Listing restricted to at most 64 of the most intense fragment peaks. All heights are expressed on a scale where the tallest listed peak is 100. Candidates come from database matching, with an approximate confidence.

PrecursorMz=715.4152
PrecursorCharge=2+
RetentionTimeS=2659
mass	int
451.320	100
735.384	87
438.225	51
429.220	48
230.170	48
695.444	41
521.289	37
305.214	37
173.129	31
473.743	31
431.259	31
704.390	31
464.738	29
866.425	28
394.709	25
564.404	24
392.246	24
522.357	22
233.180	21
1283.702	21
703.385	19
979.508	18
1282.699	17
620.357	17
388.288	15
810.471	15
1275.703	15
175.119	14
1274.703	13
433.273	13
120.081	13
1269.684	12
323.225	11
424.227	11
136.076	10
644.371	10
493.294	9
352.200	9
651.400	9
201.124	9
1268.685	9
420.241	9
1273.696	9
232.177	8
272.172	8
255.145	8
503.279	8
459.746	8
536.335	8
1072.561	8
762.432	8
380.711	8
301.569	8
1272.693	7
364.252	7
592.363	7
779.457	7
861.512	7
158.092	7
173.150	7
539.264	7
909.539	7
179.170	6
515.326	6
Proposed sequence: [TMTpro]-SEVDMLK[TMTpro]
Match confidence: 99%
Mass error: +1.0 ppm
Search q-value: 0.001
Marked peaks:
intact tag 305.214
a1 364.252
b1 392.246
y1 451.320
a2 493.294
b2-18 503.279
b2 521.289
y2 564.404
a3 592.363
b3 620.357
y3 695.444
b4 735.384
y4 810.471
b5 866.425
y5 909.539
b6 979.508

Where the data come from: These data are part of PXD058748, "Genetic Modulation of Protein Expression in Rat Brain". The biological material was derived from Rattus norvegicus. Protein digestion was performed with trypsin. Data were collected with HCD fragmentation on Orbitrap Fusion.